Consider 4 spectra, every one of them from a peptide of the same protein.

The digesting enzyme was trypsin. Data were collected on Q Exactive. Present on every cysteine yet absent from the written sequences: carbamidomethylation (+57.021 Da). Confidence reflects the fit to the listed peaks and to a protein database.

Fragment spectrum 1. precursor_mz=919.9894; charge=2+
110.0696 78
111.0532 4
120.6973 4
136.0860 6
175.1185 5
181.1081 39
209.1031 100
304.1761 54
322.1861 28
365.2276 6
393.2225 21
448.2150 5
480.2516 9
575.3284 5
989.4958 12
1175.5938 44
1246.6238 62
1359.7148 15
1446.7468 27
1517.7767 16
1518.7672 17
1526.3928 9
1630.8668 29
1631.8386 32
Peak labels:
- y1 +R, 175.12
- y4 +GES, 448.22
- y9, 989.50
- y11 +SV, 1175.59
- y12 +A, 1246.62
- y13 +I, 1359.71
- y14 +S, 1446.75
- y15 +A, 1517.78
- y16 +L, 1630.87
- b2 +HA, 209.10
- b3 +L, 322.19
- b4 +A, 393.22
- b5 +S, 480.25
- b3-H2O, 304.18
- b6-H2O, 575.33
- a2, 181.11
- a4, 365.23
- imm H, 110.07
- y15 M+1, 1518.77
Peptide candidates:
- HALASIASVSVQQVGESR (99%)

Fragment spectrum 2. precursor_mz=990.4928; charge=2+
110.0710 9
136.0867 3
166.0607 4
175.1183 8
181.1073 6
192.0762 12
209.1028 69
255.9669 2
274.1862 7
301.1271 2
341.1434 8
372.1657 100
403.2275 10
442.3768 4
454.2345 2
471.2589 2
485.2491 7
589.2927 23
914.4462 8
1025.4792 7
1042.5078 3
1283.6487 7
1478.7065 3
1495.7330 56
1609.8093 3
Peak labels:
- y1 +R, 175.12
- y2 +V, 274.19
- y3 +E, 403.23
- y5 +AD, 589.29
- y8 +PID, 914.45
- y9 +Q, 1042.51
- y11 +QI, 1283.65
- y13 +PD, 1495.73
- b2 +AH, 209.10
- b3 +Y, 372.17
- b4 +I, 485.25
- y9-NH3, 1025.48
- y13-NH3, 1478.71
- a2, 181.11
- HY internal, 301.13
- PDQ internal, 341.14
- imm H, 110.07
Peptide candidates:
- AHYIPDQIQPIDADEVR (99%)

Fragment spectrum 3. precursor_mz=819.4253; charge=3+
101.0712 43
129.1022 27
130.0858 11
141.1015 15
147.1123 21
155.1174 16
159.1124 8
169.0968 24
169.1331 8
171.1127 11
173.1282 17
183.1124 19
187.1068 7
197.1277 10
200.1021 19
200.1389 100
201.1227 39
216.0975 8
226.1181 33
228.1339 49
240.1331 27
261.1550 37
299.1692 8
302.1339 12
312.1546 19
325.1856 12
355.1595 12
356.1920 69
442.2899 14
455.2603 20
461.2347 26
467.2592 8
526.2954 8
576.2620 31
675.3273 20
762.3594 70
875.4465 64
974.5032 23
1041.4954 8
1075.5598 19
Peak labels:
- y1 +K, 147.11
- y2 +N, 261.16
- y4 +AE, 461.23
- y5 +D, 576.26
- y6 +V, 675.33
- y7 +S, 762.36
- y8 +I, 875.45
- y10 +TV, 1075.56
- b2 +NI, 228.13
- b3 +Q, 356.19
- b4 +V, 455.26
- b5 +A, 526.30
- y1-H2O, 129.10
- y1-NH3, 130.09
- a2, 200.14
- SV-CO internal, 159.11
- SV-H2O internal, 169.10
- VA internal, 171.11
- TV-CO internal, 173.13
- TV-H2O internal, 183.11
- SV internal, 187.11
- AQ internal, 200.10
- TV internal, 201.12
- SQ internal, 216.10
- QVA internal, 299.17
- SVD internal, 302.13
- imm Q, 101.07
Peptide candidates:
- NIQVAQNSQGIDITVISVDAENK (99%)

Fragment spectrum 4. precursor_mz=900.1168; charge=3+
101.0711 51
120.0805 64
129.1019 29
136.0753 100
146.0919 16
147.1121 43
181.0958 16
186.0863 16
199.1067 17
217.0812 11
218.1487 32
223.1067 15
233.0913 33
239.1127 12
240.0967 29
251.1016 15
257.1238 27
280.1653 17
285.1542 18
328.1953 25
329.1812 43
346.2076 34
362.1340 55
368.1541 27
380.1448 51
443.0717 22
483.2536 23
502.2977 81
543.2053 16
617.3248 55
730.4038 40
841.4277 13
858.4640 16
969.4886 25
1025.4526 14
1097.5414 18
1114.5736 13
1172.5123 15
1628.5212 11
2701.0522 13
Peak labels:
- y1 +K, 147.11
- y2 +A, 218.15
- y3 +Q, 346.21
- y5 +GV, 502.30
- y6 +D, 617.32
- y7 +I, 730.40
- y8 +Q, 858.46
- y10 +QQ, 1114.57
- b2 +YS, 251.10
- b3 +E, 380.14
- b4 +Y, 543.21
- b9, 1025.45
- b10 +F, 1172.51
- y1-H2O, 129.10
- y3-H2O, 328.20
- y3-NH3, 329.18
- y8-NH3, 841.43
- y9-NH3, 969.49
- y10-NH3, 1097.54
- b2-H2O, 233.09
- b3-H2O, 362.13
- a2, 223.11
- PT-H2O internal, 181.10
- GQ internal, 186.09
- PT internal, 199.11
- SE internal, 217.08
- QQ internal, 257.12
- VGQ internal, 285.15
- PTVGQ internal, 483.25
- imm Q, 101.07
- imm F, 120.08
- imm Y, 136.08
Peptide candidates:
- YSEYPTVGQFIEAVQQQIDGVQAK (99%)

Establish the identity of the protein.
Protein-export membrane protein SecF (secF, A0AA87NSH6, Treponema medium).

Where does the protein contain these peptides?
NIQVAQNSQGIDITVISVDAENK (64-86), YSEYPTVGQFIEAVQQQIDGVQAK (92-115), AHYIPDQIQPIDADEVR (143-159), HALASIASVSVQQVGESR (160-177).

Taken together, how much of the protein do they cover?
Residue count: 82 covered of 412 total (20%).